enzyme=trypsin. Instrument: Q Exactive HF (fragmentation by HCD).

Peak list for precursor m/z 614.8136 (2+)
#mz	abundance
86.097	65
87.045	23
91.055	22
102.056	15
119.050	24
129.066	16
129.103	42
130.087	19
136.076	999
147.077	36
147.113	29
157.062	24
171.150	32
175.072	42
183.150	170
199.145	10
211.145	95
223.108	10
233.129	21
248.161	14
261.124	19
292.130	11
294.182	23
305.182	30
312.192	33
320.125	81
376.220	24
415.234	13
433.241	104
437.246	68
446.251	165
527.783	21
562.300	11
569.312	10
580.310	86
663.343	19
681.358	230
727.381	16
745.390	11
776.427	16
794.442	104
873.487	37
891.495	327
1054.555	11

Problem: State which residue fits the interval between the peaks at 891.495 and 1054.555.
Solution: The spacing comes out at 163.060. That corresponds to tyrosine (Y), residue mass 163.063.

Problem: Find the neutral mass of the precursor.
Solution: 1227.613 Da = 2 × (m/z − 1.00728).

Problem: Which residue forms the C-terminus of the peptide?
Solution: That is lysine (K).

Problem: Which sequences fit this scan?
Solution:
* SSYPLTFGAGTK	high

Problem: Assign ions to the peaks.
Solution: 86.097 -> immonium L/I | 129.066 -> int GA | 129.103 -> y1-18 | 130.087 -> y1-17 | 136.076 -> immonium Y | 147.077 -> a2 | 147.113 -> y1 | 157.062 -> b2-18 | 175.072 -> b2 | 183.150 -> int PL-28 | 211.145 -> int PL | 233.129 -> int YP-28 | 248.161 -> y2 | 261.124 -> int YP | 294.182 -> int PLT-18 | 305.182 -> y3 | 312.192 -> int PLT | 320.125 -> b3-18 | 376.220 -> y4 | 415.234 -> y5-18 | 433.241 -> y5 | 437.246 -> y9-18^2 | 446.251 -> y9^2 | 527.783 -> y10^2 | 562.300 -> y6-18 | 580.310 -> y6 | 663.343 -> y7-18 | 681.358 -> y7 | 776.427 -> y8-18 | 794.442 -> y8 | 873.487 -> y9-18 | 891.495 -> y9 | 1054.555 -> y10

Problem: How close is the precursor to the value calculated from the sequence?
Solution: -0.7 ppm, based on a calculated m/z of 614.8141.